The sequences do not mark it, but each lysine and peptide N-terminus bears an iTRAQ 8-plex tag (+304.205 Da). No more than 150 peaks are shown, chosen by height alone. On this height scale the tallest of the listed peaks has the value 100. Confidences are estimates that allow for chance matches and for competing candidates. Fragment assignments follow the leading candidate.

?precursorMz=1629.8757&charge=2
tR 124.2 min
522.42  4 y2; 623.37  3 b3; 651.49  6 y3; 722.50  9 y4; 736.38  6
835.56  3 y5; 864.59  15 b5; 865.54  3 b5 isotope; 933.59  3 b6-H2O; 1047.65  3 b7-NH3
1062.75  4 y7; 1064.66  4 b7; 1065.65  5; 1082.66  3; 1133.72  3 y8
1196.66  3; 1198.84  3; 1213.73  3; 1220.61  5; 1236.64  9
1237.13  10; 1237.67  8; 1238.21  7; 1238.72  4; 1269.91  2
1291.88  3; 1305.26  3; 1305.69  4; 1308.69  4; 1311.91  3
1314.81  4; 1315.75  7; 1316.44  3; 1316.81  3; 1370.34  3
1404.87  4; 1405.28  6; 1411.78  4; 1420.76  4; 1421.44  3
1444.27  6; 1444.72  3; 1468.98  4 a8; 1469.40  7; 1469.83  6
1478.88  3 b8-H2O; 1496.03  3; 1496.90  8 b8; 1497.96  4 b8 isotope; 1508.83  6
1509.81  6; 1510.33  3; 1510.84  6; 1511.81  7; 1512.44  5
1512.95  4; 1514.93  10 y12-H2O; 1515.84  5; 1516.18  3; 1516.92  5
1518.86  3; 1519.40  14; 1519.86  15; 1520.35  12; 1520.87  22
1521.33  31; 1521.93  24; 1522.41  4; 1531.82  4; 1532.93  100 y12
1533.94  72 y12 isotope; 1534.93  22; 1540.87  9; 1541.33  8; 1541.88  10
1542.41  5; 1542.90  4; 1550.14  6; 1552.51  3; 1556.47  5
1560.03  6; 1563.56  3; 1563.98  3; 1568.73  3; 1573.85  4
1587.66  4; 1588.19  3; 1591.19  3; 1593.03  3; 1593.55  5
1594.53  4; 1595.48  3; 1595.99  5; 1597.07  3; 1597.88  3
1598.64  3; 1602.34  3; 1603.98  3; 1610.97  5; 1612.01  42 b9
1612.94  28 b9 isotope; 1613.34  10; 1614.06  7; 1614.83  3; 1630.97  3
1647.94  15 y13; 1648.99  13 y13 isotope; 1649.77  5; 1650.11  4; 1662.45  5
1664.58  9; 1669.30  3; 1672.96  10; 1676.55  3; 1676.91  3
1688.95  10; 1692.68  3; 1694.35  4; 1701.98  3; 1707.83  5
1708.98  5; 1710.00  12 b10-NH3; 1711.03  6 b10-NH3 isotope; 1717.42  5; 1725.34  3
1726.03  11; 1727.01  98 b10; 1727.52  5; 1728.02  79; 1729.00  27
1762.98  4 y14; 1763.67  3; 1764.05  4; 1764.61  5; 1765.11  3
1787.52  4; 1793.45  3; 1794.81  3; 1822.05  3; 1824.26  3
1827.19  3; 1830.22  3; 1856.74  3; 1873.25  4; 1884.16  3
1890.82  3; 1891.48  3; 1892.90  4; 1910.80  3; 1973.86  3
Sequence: NGFIQSLKDDPSQSANLLAEAK
Reliability: very likely, 90%
Molecular formula: C122[13C]21H236N37[15N]3O45
Protein's organism: Staphylococcus aureus
Precursor neutral mass: 3257.737 Da

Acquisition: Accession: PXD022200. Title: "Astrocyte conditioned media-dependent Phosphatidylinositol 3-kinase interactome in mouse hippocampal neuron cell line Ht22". The biological source of the sample is Mus musculus. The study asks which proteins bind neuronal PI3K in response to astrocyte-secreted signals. Experimental condition: strain: Ht22; material: cells; extract: PI3K p85 immunoprecipitate; mixed channels: astrocyte conditioned media x3, cell-free media x3, blocking-peptide negative control. Cleaved with trypsin. The instrument was Orbitrap Fusion, and the fragmentation method was CID. Expect fragment mass errors of up to 0.5 m/z.